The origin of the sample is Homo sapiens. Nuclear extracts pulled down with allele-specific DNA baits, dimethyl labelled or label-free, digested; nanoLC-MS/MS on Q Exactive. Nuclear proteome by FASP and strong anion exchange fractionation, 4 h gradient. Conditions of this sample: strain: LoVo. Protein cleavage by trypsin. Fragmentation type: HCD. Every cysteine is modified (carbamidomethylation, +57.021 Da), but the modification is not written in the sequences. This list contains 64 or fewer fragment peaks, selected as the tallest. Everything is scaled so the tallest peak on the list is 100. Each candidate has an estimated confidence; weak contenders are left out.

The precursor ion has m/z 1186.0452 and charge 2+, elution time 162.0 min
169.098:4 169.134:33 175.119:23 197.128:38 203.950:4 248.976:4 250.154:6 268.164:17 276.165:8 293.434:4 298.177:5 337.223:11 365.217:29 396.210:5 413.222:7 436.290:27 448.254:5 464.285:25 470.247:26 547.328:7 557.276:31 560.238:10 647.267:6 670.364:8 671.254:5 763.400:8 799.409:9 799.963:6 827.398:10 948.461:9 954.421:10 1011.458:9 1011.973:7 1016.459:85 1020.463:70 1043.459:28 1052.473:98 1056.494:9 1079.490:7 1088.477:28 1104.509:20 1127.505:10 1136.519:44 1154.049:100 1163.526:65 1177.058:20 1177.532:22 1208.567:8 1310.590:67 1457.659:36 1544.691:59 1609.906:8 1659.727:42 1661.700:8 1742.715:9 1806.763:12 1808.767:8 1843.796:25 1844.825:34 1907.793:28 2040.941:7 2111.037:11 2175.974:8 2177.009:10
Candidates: {"VPAPVTM[+15.9949]DSFFFGCELSGHTR": "99%"}
Modified residues: oxidation on M7 | Elemental formula: C105H155N27O32S2 | Monoisotopic mass: 2370.0773 Da | Matched intensity: 86% | Species: Homo sapiens | Measured neutral mass: 2370.076 Da
Fragment matches: PA internal (169.098) | a2 (169.134) | y1 (175.119) | b2 (197.128) | b3-H2O (250.154) | b3 (268.164) | y2 (276.165) | PVT internal (298.177) | a4 (337.223) | b4 (365.217) | y3 (413.222) | a5 (436.290) | b5 (464.285) | y4 (470.247) | b6-H2O (547.328) | y5 (557.276) | PVTM[+15.9949]D internal (560.238) | PVTM[+15.9949]DS internal (647.267) | y6 (670.364) | b8-CH4SO (763.400) | y7 (799.409) | b8 (827.398) | y16²⁺ (954.421) | y9 (1016.459) | y18-CH4SO²⁺ (1020.463) | y18-H2O²⁺ (1043.459) | y18²⁺ (1052.473) | y19-NH3²⁺ (1079.490) | y20-CH4SO²⁺ (1104.509) | y20-H2O²⁺ (1127.505) | y20²⁺ (1136.519) | precursor-CH4SO²⁺ (1154.049) | y10 (1163.526) | precursor-H2O²⁺ (1177.058) | precursor-NH3²⁺ (1177.532) | b11 (1208.567) | y11 (1310.590) | y12 (1457.659) | y13 (1544.691) | y14 (1659.727) | y15 (1806.763) | y16-CH4SO (1843.796) | y16 (1907.793)